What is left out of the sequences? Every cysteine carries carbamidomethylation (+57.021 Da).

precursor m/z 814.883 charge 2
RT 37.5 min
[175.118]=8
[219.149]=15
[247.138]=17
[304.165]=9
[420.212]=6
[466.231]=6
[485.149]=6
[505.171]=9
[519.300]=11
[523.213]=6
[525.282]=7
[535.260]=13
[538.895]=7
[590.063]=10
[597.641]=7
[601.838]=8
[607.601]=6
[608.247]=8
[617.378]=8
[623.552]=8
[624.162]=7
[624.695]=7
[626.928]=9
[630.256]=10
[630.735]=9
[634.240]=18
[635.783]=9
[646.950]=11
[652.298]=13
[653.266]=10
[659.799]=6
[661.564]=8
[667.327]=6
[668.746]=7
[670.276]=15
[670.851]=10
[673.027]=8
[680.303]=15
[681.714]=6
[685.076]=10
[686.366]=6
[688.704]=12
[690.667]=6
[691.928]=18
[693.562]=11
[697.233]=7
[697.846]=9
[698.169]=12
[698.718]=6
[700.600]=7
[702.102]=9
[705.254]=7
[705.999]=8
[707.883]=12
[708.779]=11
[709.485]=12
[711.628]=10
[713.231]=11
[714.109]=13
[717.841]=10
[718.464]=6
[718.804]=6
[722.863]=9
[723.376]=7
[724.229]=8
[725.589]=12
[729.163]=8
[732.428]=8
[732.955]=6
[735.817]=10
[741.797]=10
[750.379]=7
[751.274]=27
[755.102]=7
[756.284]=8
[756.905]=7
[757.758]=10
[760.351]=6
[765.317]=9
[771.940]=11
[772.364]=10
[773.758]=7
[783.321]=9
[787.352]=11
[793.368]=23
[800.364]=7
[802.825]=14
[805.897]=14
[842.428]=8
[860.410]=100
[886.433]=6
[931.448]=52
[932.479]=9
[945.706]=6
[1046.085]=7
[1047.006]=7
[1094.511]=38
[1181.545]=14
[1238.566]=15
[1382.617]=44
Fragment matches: 175.118 y1, 860.410 y8, 931.448 y9, 466.231 y9(2+), 1094.511 y10, 1181.545 y11, 1238.566 y12, 1382.617 y14, 304.165 b3, 680.303 b7-H2O, 219.149 a2
Leading candidate: VFGSGSYAPEDSVASR (0.99)
Modified residues: none
Calculated mass: 1627.7478 Da
Matched intensity: 28%
Bond coverage: 8 of 15
Protein's organism: Toxoplasma gondii
Observed mass: 1627.751 Da
Stretches of unproven order: V1-F2, P9-S15

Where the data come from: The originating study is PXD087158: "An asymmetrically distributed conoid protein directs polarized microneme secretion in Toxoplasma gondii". The biological source of the sample is Toxoplasma gondii ME49. Proteins were digested with trypsin.